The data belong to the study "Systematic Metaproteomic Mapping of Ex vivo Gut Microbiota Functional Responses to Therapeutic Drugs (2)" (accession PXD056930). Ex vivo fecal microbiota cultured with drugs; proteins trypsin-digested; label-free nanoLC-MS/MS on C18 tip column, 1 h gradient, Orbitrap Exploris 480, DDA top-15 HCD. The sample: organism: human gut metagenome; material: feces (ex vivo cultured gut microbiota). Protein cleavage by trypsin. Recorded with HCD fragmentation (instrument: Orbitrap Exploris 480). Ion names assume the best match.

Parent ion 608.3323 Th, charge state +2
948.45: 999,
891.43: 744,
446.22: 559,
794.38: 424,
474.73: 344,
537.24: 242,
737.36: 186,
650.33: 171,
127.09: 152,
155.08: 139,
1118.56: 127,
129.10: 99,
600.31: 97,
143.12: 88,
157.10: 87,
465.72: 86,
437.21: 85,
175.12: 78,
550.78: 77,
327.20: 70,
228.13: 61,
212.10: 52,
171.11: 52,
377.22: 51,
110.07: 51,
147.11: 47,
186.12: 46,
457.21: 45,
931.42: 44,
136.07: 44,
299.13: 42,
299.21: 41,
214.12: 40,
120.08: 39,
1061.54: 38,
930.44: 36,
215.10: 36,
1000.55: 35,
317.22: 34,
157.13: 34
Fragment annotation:
- 147.11: y1 +K
- 317.22: y3 +AV
- 215.10: b2 +VD
- 129.10: y1-H2O
- 299.21: y3-H2O
Best candidate: VDTENNLIAVK
Posterior probability: 90%
Elemental formula: C52H90N14O19
Matched intensity: 4%
Bonds covered: 3 of 10
Precursor neutral mass: 1214.650 Da
Order not shown by the fragments: V1-D2, T3-I8, A9-V10
Probably mixed in: VGIGPGSIC(+57.02)TTR (2+, m/z 609.32): b2 157.10, y1 175.12, b4 327.20, y3 377.22, y4 537.24, y5 650.33, y6 737.36, y7 794.38, y8 891.43, y9 948.45, y10 1061.54, y11 1118.56